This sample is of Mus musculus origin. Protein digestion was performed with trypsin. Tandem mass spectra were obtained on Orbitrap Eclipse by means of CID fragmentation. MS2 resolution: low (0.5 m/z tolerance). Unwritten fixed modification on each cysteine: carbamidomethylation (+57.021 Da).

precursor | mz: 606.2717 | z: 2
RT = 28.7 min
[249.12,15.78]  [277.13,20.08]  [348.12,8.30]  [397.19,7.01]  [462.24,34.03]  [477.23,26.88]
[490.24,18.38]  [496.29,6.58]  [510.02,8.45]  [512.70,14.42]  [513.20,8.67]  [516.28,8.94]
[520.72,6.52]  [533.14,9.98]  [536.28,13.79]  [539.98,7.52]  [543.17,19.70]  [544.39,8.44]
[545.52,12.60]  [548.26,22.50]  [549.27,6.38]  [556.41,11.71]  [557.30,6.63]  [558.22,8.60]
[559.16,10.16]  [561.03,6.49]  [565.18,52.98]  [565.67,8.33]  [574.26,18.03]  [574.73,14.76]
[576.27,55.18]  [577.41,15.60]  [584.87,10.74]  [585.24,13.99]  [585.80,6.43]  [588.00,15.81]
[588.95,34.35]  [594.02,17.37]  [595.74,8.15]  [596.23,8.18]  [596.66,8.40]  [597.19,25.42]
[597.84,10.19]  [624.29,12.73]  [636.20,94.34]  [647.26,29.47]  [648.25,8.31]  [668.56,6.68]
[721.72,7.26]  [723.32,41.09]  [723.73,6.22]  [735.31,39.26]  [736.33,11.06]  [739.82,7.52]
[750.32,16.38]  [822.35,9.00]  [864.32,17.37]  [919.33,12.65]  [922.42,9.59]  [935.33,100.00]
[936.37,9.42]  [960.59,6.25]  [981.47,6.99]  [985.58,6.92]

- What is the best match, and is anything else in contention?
  EFADLM(+15.99)AQDR 98%

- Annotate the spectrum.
  y5 (636.20), y7 (864.32), y8 (935.33), b2 (277.13), b3 (348.12), b5 (576.27), b6 (723.32), b8 (922.42), b5-H2O (558.22), a2 (249.12), a5 (548.26), p-H2O^2+ (597.19), b5 isotope (577.41), y8 isotope (936.37)

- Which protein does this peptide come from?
  Transcription factor AP-2-epsilon (Tfap2e, Q6VUP9), residues 354 to 363.

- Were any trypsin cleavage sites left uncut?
  No site was missed.

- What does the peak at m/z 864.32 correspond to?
  The annotation at m/z 864.32 is y7, which stands for the last 7 residues (DLMAQDR), charge 1+.